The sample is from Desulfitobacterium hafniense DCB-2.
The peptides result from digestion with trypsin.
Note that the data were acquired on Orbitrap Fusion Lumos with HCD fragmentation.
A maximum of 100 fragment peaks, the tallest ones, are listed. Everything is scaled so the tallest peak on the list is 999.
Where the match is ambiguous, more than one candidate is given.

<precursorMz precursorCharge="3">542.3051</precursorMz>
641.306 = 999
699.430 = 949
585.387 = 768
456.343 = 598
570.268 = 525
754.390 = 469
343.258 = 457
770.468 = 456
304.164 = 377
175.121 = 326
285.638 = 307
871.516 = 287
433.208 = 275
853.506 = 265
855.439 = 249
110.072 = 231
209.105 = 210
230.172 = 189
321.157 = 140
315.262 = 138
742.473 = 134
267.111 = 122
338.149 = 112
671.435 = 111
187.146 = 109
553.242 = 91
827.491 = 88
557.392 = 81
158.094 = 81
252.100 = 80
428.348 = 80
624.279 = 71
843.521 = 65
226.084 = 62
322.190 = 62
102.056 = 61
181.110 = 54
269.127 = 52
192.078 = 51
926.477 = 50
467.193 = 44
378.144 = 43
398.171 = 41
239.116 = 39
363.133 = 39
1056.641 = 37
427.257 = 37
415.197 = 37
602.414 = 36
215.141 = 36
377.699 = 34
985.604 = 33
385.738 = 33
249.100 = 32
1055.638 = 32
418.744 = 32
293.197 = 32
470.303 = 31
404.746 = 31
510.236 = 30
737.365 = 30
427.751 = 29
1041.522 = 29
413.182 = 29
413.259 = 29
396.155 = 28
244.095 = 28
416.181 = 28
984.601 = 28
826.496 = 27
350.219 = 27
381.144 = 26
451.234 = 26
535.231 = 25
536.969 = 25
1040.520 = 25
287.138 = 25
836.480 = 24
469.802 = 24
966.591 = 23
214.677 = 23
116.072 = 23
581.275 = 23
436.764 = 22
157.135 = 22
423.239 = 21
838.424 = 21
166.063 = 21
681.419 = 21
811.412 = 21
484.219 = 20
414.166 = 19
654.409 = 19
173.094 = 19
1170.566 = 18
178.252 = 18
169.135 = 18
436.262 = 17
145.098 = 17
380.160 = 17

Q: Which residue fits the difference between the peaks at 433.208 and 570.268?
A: With a residue mass of 137.059, histidine (H) matches the gap of 137.060.

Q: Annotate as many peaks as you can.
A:
- 175.121: y1+
- 304.164: y2+
- 433.208: y3+
- 570.268: y4+
- 285.638: y4++
- 641.306: y5+
- 321.157: y5++
- 754.390: y6+
- 377.699: y6++
- 855.439: y7+
- 926.477: y8+
- 1040.520: y9+
- 343.258: b1+
- 456.343: b2+
- 585.387: b3+
- 699.430: b4+
- 770.468: b5+
- 871.516: b6+
- 984.601: b7+
- 1055.638: b8+
- 158.094: y1-NH3+
- 287.138: y2-NH3+
- 415.197: y3-H2O+
- 416.181: y3-NH3+
- 553.242: y4-NH3+
- 624.279: y5-NH3+
- 737.365: y6-NH3+
- 681.419: b4-H2O+
- 853.506: b6-H2O+
- 966.591: b7-H2O+
- 315.262: a1+
- 428.348: a2+
- 557.392: a3+
- 671.435: a4+
- 742.473: a5+
- 843.521: a6+
- 145.098: internal AT-CO
- 173.094: internal AT
- 181.110: internal AH-CO
- 187.146: internal TI-CO
- 209.105: internal AH
- 215.141: internal TI
- 226.084: internal EN-H2O
- 239.116: internal HE-CO
- 244.095: internal EN
- 249.100: internal HE-H2O
- 267.111: internal HE
- 322.190: internal IAH
- 338.149: internal AHE
- 378.144: internal HEE-H2O
- 396.155: internal HEE
- 423.239: internal TIAH
- 451.234: internal IAHE
- 467.193: internal AHEE
- 102.056: immonium E
- 110.072: immonium H
- 230.172: intact tag
- 985.604: b7+ isotope
- 1041.522: y9+ isotope
- 1056.641: b8+ isotope

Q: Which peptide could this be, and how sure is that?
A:
#1 (tmt)-LIENATIAHEER (prob. 99%)

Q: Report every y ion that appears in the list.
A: y1, y2, y3, y4, y5, y6, y7, y8 and y9.

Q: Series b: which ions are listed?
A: b1, b2, b3, b4, b5, b6, b7 and b8.

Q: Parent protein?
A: Hydro-lyase, Fe-S type, tartrate/fumarate subfamily, alpha subunit (Dhaf_4397, B8FVK0), residues 52 to 63.